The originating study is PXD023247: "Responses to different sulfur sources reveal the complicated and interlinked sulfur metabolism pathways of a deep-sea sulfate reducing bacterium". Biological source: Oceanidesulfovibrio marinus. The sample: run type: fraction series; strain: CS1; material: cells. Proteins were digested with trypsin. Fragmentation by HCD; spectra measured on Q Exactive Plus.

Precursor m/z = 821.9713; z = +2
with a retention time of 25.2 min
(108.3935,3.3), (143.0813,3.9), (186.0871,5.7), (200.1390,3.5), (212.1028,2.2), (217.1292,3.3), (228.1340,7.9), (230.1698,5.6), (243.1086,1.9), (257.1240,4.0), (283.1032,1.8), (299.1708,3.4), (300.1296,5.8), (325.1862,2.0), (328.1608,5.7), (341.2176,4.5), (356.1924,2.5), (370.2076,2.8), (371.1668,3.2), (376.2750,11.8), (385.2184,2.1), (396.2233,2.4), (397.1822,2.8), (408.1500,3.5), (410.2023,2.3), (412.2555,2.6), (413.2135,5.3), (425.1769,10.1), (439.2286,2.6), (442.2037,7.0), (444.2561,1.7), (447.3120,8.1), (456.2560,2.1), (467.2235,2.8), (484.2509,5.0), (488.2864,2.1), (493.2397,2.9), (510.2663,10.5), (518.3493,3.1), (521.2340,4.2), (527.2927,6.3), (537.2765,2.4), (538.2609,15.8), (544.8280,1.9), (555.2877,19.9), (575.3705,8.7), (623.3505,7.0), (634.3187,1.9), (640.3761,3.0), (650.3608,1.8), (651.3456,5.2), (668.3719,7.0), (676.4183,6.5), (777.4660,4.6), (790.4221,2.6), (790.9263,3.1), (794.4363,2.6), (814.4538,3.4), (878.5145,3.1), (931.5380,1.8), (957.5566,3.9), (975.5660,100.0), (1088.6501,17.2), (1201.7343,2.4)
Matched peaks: 376.2750 y1 +K(+229.16) | 447.3120 y2 +A | 518.3493 y3 +A | 575.3705 y4 +G | 676.4183 y5 +T | 777.4660 y6 +T | 878.5145 y7 +T | 975.5660 y8 +P | 488.2864 y8^2+ | 1088.6501 y9 +I | 544.8280 y9^2+ | 1201.7343 y10 +I | 143.0813 b2 +AA | 328.1608 b4 +GQ | 442.2037 b5 +N | 555.2877 b6 +I | 668.3719 b7 +I | 957.5566 y8-18 | 425.1769 b5-17 | 537.2765 b6-18 | 538.2609 b6-17 | 650.3608 b7-18 | 651.3456 b7-17 | 527.2927 a6 | 640.3761 a7 | 186.0871 internal GQ | 200.1390 internal NI-28 | 228.1340 internal NI | 243.1086 internal QN | 257.1240 internal AGQ | 300.1296 internal GQN | 341.2176 internal NII | 356.1924 internal QNI | 371.1668 internal AGQN | 413.2135 internal GQNI | 230.1698 tag ion
Peptide call: AAGQNIIPTTTGAAK(+229.16) (confident)
PTMs: a TMT 6/10/11-plex tag on K15; Chemical formula: C68[13C]4H124N19[15N]O23; Calculated monoisotopic mass: 1641.9253 Da; Precursor mass error: +1.7 ppm; Cleavages seen: 12 of 14; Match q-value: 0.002; From protein: Glyceraldehyde-3-phosphate dehydrogenase (gap, A0A6P1ZJK8); Species: Oceanidesulfovibrio marinus; Stretches of unproven order: G3-Q4